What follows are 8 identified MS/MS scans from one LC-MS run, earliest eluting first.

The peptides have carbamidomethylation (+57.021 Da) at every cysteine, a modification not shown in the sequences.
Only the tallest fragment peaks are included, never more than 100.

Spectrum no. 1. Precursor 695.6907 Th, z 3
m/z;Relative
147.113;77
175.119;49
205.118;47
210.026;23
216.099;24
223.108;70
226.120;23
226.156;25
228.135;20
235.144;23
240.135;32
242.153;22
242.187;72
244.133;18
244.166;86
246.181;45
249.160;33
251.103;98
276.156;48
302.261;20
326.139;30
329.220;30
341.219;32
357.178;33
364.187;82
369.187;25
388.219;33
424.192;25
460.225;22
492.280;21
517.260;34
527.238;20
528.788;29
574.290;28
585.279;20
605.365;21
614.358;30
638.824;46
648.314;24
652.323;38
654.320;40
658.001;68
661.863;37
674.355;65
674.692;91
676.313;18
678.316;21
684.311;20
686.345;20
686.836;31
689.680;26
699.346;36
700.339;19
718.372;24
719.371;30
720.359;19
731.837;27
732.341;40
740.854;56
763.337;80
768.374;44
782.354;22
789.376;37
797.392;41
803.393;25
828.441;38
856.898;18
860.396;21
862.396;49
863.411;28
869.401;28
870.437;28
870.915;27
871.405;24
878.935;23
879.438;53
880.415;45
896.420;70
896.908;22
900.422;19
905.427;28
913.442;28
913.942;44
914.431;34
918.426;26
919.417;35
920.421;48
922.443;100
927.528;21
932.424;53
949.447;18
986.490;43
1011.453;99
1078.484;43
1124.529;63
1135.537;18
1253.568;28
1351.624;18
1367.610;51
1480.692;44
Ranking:
  IKSYILNELDQNHEGSPK, 0.99
Ion assignments:
ion	m/z
y16 2+	922.443
y9	1011.453
y2	244.166
int. SYI	364.187
y1	147.113
b2	242.187
y8	896.420
y17 3+	658.001
y10	1124.529
y13 2+	740.854
y12	1367.610
y7	768.374
y13	1480.692
y16-NH3 2+	913.942
y17 2+	986.490
y14 2+	797.392
y13-NH3 2+	732.341
y6	654.320
y5	517.260
y4	388.219
int. LNE	357.178
int. ILN	341.219
b3	329.220
y16-H2O 2+	913.442
y11	1253.568
y13-H2O 2+	731.837
precursor-H2O 3+	689.680
y2-H2O	226.156
y15 2+	878.935
b5	605.365
b4	492.280
y12 2+	684.311

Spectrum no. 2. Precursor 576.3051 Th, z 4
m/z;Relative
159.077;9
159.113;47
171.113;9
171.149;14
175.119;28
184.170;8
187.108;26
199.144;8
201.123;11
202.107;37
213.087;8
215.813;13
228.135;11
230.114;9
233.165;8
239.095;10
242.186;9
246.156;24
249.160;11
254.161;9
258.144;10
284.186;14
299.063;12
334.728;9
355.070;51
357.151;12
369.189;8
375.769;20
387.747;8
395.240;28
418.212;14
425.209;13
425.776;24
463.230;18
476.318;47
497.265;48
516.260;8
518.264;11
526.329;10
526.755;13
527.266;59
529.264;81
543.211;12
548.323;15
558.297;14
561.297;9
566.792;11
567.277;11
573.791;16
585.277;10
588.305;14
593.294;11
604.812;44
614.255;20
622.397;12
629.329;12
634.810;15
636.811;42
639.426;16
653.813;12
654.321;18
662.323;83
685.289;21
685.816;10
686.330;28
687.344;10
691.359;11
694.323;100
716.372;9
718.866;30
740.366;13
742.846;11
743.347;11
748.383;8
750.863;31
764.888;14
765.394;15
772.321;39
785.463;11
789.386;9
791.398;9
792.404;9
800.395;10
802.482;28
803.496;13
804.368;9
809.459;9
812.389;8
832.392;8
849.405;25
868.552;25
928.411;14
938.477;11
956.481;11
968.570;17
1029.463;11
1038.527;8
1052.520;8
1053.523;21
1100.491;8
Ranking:
  LKVALNYLDSQPRPGQM[Oxidation]EAR, 0.99
Ion assignments:
ion	m/z
y12 2+	694.323
y12-CH4SO 2+	662.323
y9 2+	529.264
y9-CH4SO 2+	497.265
y11-CH4SO 2+	604.812
y11 2+	636.811
y13 2+	750.863
y13-CH4SO 2+	718.866
y1	175.119
b7	802.482
y2	246.156
y7-CH4SO	740.366
b6-NH3	622.397
y10 2+	593.294
b7-NH3	785.463
y14-CH4SO 2+	800.395
y12-NH3 2+	685.816
y7	804.368
b2	242.186
y10-CH4SO 2+	561.297
y14 2+	832.392

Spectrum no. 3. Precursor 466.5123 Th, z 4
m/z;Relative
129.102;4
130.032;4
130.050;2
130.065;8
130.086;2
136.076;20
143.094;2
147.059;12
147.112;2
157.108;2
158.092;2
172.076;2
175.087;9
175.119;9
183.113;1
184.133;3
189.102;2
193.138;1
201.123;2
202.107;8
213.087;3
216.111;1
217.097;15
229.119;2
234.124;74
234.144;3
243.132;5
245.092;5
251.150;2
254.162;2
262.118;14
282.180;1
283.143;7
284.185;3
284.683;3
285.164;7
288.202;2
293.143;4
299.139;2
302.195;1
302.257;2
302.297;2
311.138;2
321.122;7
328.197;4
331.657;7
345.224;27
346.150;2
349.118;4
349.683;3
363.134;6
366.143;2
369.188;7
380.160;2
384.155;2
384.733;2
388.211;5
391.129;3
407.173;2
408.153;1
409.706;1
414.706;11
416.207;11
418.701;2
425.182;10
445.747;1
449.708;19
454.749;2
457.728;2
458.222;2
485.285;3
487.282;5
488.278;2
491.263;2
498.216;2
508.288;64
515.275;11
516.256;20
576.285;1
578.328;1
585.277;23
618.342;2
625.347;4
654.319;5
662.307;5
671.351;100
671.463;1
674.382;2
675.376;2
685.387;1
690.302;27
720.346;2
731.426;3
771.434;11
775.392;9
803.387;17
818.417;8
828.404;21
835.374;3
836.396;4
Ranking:
  RQMVVDIIHPGVANVSK, 0.90
Ion assignments:
ion	m/z
y8	771.434
b3	416.207
b4	515.275
b2	285.164
a3	388.211
a4	487.282
y12 2+	625.347
y1-H2O	129.102
y2	234.144
y1	147.112
y9 2+	454.749
y7	674.382
y1-NH3	130.086
y9-H2O 2+	445.747
Probably co-isolated: NFYYGIR [z=2] - y1 175.119, b2 262.118, y2 288.202, y3 345.224, b3 425.182, y4 508.288, y5 671.351, y6 818.417

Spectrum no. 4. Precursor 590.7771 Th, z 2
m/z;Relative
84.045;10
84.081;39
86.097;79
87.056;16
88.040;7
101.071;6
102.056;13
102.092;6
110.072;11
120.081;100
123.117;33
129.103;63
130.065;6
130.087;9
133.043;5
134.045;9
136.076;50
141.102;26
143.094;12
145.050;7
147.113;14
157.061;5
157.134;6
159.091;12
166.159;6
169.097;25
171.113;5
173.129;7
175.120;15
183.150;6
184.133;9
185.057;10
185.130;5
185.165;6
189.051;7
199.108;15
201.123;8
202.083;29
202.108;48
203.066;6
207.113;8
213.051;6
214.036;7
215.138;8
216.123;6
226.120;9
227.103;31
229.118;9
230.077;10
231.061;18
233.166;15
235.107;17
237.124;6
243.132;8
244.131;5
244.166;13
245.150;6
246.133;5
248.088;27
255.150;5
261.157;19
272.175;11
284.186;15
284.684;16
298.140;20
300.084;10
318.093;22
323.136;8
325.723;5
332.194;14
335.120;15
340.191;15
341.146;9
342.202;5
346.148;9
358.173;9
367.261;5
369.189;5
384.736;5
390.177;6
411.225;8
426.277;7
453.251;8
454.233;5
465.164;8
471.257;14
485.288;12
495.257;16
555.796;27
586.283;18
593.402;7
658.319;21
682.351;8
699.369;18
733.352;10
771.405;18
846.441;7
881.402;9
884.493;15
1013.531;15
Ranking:
  DNKIDLFSND, 0.99
Ion assignments:
ion	m/z
immonium F	120.081
immonium L/I	86.097
immonium K-NH3	84.081
a2	202.083
y2	248.088
y3-NH3	318.093
b6	699.369
y2-NH3	231.061
b5	586.283
immonium N	87.056
y3	335.120
b4	471.257
b2	230.077
y1	134.045
b3-NH3	341.146
b3	358.173
y4-NH3	465.164
b4-H2O	453.251
a1	88.040
b7	846.441
b2-NH3	213.051
int. IDL	342.202
b4-NH3	454.233

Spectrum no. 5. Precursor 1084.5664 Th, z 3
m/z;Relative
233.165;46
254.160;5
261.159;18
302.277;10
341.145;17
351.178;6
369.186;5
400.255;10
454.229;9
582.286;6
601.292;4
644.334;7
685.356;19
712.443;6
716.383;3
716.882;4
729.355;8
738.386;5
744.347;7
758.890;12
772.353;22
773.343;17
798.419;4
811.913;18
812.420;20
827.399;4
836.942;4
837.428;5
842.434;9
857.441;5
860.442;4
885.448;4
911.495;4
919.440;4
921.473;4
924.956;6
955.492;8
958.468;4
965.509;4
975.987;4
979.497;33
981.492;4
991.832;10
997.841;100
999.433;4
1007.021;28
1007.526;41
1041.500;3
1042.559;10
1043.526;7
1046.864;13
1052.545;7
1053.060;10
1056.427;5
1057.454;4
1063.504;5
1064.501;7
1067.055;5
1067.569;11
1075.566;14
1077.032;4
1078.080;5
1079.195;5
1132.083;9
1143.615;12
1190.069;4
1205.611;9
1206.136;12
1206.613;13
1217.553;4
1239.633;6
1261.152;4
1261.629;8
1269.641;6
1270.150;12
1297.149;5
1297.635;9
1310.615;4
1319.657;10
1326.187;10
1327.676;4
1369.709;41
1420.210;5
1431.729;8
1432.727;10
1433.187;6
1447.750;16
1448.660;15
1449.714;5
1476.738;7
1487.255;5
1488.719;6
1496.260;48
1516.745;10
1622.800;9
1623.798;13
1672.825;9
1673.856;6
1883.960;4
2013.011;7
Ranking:
  IFPGGEIQFLHPKDGVFPETSNEGRVPVGK, 0.99
Ion assignments:
ion	m/z
y28 3+	997.841
y28 2+	1496.260
a2	233.165
y19 2+ 13C	1007.526
y13	1369.709
y19 2+	1007.021
y13 2+	685.356
b2	261.159
int. PGGE	341.145
y27 2+	1447.750
y20 2+	1075.566
y29 3+	1046.864
y23 2+ 13C	1270.150
y14 2+	758.890
y11	1143.615
y10	1042.559
y4	400.255
y14	1516.745
y24 2+	1326.187
b12-NH3	1319.657
int. PGGEI	454.229
y22 2+	1205.611
y21 2+	1132.083
b8	842.434
b23-H2O 2+	1261.629
int. PKDGVF	644.334
y19	2013.011
y7	712.443
y23 2+	1269.641
int. PGGEIQ	582.286
b11	1239.633
y28-H2O 2+	1487.255
y20-NH3 2+	1067.055
y17-H2O 2+	885.448
y23-NH3 2+	1261.152
y16 2+	836.942
b6	601.292

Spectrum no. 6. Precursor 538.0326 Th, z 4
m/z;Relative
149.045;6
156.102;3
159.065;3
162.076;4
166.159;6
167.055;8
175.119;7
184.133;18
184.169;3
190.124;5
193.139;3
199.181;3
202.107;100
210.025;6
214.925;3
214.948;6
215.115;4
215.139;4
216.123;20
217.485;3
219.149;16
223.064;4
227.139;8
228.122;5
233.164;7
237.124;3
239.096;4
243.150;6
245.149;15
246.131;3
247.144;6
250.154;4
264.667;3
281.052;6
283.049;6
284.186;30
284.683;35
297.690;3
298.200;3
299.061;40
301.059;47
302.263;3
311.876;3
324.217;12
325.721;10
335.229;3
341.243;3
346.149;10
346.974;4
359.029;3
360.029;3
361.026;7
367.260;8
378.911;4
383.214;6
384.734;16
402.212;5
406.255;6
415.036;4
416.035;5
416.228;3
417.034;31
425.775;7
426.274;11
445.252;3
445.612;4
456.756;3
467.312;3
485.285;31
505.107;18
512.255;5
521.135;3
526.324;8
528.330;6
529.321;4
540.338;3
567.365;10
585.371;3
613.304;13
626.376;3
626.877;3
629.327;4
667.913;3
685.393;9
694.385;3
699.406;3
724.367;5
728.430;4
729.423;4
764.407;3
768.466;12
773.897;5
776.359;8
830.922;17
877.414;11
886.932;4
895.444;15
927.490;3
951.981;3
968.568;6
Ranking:
  VFLENVIRDSVTYTEHAR, 0.90
Ion assignments:
ion	m/z
y14 2+	830.922
a2	219.149
y15 2+	895.444
y5	613.304
y7	877.414
y6	776.359
y1	175.119
b2	247.144
y3	383.214
y4	512.255
y13 2+	773.897
y12 2+	724.367
y15-NH3 2+	886.932
y16 2+	951.981

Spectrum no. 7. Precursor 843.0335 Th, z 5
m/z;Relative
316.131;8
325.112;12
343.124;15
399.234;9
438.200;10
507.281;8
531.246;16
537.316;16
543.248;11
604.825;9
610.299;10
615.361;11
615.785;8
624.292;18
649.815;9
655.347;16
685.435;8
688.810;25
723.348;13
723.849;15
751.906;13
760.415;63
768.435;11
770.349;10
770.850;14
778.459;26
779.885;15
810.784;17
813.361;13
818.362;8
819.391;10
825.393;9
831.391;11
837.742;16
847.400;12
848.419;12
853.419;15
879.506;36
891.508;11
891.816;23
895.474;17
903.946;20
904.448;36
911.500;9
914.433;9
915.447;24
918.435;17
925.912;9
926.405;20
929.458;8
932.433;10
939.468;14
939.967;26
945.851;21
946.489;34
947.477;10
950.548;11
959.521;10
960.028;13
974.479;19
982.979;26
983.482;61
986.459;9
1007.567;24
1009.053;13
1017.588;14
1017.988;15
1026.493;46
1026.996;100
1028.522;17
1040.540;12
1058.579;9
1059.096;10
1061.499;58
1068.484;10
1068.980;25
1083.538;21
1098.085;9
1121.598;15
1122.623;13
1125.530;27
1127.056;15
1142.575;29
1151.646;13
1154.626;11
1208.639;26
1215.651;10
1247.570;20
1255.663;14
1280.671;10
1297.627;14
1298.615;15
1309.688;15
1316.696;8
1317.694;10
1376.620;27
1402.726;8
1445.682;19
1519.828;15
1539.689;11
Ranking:
  FTAQRENVDWEYLEGAWVVKGNVPLTSNGATGAISFKR, 0.99
Ion assignments:
ion	m/z
y15 2+	760.415
b9	1061.499
y8	879.506
b8	946.489
b11	1376.620
y7	778.459
y12	1208.639
b11 2+	688.810
y10	1007.567
y27 3+	945.851
b10	1247.570
b10 2+	624.292
y18 2+	895.474
y24 3+	810.784
b9 2+	531.246
y13 2+	655.347
y4	537.316
y13	1309.688
y11	1121.598
y15	1519.828
b12 2+ 13C	770.850
y15-NH3 2+	751.906
y22 2+	1151.646
y20 2+	1009.053
y19 2+ 13C	960.028
b7	847.400
y9	950.548
b12	1539.689
b12 2+	770.349
y24 2+	1215.651
y19 2+	959.521
y21 2+	1058.579
int. VKGN	399.234
y12 2+	604.825
y15 3+	507.281
b10-NH3 2+	615.785
b8-NH3	929.458
b13-NH3 2+	818.362

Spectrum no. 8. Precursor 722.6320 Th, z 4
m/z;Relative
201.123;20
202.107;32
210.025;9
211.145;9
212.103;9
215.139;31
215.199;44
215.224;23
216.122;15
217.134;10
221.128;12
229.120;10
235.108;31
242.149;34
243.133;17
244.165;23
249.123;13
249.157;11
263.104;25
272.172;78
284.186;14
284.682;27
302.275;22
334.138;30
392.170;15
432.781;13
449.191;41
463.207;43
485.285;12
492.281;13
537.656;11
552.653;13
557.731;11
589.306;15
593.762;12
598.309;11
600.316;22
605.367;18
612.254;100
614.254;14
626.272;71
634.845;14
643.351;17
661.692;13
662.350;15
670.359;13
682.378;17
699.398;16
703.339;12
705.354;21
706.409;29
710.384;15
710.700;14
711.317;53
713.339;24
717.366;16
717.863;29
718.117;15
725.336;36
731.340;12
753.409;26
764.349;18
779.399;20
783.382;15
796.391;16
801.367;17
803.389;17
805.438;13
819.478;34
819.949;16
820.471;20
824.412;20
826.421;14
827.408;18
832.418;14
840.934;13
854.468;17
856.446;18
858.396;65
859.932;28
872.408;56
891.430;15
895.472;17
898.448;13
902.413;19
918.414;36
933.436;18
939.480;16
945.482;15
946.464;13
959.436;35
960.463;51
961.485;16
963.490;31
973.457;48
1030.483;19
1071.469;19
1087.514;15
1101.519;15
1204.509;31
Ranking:
  SVRLPEAADTATANADLTDGVLTITFPK, 0.90
Ion assignments:
ion	m/z
y7	819.478
y6	706.409
b7	753.409
y2	244.165
y5	605.367
b6	682.378
b9	939.480
b16-H2O 2+	783.382
precursor-H2O 4+	718.117
y13 2+	710.384
y4	492.281
b12-NH3 2+	598.309

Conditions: The biological material was derived from Ectocarpus siliculosus. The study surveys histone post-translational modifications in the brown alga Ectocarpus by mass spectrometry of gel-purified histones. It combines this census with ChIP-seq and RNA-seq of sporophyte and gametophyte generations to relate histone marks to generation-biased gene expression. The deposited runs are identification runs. Conditions of this sample: strain: Ec32; material: histones from isolated nuclei; extract: acid-extracted histones, SDS-PAGE gel band, protease digest. Digested with trypsin. The instrument was Q Exactive HF-X, and the fragmentation method was HCD.